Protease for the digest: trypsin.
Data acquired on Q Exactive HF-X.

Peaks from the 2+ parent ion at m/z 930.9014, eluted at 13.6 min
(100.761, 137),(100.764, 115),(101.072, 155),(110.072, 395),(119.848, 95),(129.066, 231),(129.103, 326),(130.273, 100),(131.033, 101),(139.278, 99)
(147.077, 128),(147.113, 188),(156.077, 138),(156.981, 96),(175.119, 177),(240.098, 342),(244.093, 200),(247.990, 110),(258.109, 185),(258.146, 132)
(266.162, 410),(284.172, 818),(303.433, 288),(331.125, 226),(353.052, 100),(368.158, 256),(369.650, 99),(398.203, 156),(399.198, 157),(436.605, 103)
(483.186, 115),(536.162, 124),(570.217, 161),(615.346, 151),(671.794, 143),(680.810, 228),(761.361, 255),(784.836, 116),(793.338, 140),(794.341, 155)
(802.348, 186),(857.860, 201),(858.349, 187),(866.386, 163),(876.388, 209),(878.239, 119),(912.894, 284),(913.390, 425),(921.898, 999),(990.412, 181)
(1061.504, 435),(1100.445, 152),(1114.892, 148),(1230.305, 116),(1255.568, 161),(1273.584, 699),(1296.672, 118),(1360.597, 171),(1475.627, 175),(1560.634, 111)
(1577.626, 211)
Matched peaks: 147.113: y1, 284.172: y2, 399.198: y3, 761.361: y6, 876.388: y7, 1061.504: y9, 1273.584: y11, 1360.597: y12, 680.810: y12^2, 1475.627: y13, 802.348: y14^2, 866.386: y15^2, 258.109: b2, 1100.445: b10, 1577.626: b14, 857.860: b15^2, 129.103: y1-H2O, 266.162: y2-H2O, 1255.568: y11-H2O, 671.794: y12-H2O^2, 793.338: y14-H2O^2, 240.098: b2-H2O, 368.158: b3-H2O, 483.186: b4-H2O, 570.217: b5-H2O, 1560.634: b14-NH3, 921.898: p-H2O^2, 244.093: internal QD, 331.125: internal QDS, 398.203: internal PDGK, 101.072: immonium Q, 110.072: immonium H
Top hit: EQQDSPDGKDSFQDHK
Confidence in the match: 99%
Next best: nothing close
Elemental formula: C76H113N23O32
Precursor mass error: -2.1 ppm
Precursor neutral mass: 1859.788 Da
Order not fixed by the main ion series: P6-D7, G8-K9, S11-Q13